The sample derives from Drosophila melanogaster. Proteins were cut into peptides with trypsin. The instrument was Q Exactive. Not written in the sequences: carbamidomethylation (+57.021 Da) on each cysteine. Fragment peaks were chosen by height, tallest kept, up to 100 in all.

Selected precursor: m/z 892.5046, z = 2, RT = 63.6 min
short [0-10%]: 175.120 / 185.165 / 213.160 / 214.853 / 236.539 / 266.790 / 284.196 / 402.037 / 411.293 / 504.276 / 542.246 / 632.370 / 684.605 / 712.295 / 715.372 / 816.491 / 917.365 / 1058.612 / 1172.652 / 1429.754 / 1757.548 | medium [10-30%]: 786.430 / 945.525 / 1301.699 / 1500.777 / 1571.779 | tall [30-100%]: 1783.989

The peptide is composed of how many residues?
Its length is 16 residues.

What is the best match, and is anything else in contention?
1. LVAAQENLEAIKESIR, probability 90%

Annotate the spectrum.
| m/z | ion |
|---|---|
| 175.120 | y1 |
| 185.165 | a2 |
| 213.160 | b2 |
| 284.196 | b3 |
| 504.276 | y4 |
| 632.370 | y5 |
| 715.372 | y12^2 |
| 786.430 | y14^2 |
| 816.491 | y7 |
| 945.525 | y8 |
| 1058.612 | y9 |
| 1172.652 | y10 |
| 1301.699 | y11 |
| 1429.754 | y12 |
| 1500.777 | y13 |
| 1783.989 | parent |

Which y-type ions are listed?
y1, y4, y5, y7, y8, y9, y10, y11, y12, y13 and y14.

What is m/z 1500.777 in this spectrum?
m/z 1500.777 is assigned as y13, that is, the last 13 residues (AQENLEAIKESIR), charge 1+.

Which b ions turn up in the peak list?
b2 and b3.